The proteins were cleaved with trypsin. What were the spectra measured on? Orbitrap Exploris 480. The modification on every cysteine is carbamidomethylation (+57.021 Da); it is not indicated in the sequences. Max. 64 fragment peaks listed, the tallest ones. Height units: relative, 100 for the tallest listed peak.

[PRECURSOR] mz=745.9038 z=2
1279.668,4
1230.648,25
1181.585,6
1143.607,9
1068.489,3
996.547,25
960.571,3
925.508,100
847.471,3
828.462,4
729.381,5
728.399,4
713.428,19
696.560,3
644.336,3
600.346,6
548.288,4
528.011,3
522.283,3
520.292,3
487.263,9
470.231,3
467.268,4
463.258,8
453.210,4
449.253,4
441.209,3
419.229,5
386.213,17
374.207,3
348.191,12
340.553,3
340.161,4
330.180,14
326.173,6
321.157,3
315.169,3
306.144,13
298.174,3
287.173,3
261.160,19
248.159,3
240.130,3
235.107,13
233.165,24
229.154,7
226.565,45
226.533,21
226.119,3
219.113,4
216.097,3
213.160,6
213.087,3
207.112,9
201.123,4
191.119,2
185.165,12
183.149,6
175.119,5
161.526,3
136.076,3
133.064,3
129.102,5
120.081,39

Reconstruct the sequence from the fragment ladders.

With a charge of 2+, the precursor at m/z 745.9038 amounts to 1489.793 Da as a neutral molecule.

y fragments, read from the C-terminus, starting with one water and one proton (19.018):
y1 175.119: +156.101 = R
y? 386.213: +211.094 = possibly N + P
y? 487.263: +101.050 = T
y? 600.346: +113.083 = L/I
y? 713.428: +113.082 = L/I
y? 828.462: +115.034 = D
y? 925.508: +97.046 = P
y? 996.547: +71.039 = A
y? 1143.607: +147.060 = F
y? 1230.648: +87.041 = S
Last y ion to whole peptide (MH+): 260.15 = possibly F + L/I

In the b series, reading runs from the N-terminus and begins at a proton (1.007):
b2 261.160: +260.153 = possibly F + L/I
b3 348.191: +87.031 = S

Together the steps give [260.153 Da]SFAPDLLT[211.094 Da]R, with each open stretch written as its mass. Read L as L or I.

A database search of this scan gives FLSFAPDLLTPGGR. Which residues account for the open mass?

FL weighs 260.152, for the gap of 260.153.
PGG weighs 211.096, for the gap of 211.094.
Calculated mass 1489.793 Da; observed 1489.793 Da.

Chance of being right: 0.99
Ion assignments: 120.08 = immonium F, 175.12 = y1+, 191.12 = int FA-CO, 201.12 = int LS, 207.11 = int SF-CO, 213.09 = int PD, 219.11 = int FA, 233.17 = a2+, 235.11 = int SF, 261.16 = b2+, 306.14 = int SFA, 326.17 = int PDL, 330.18 = b3-H2O+, 348.19 = b3+, 386.21 = y4+, 419.23 = int LSFA, 463.26 = y9++, 470.23 = y5-NH3+, 487.26 = y5+, 548.29 = b5-H2O+, 600.35 = y6+, 713.43 = y7+, 828.46 = y8+, 925.51 = y9+, 996.55 = y10+, 1143.61 = y11+, 1230.65 = y12+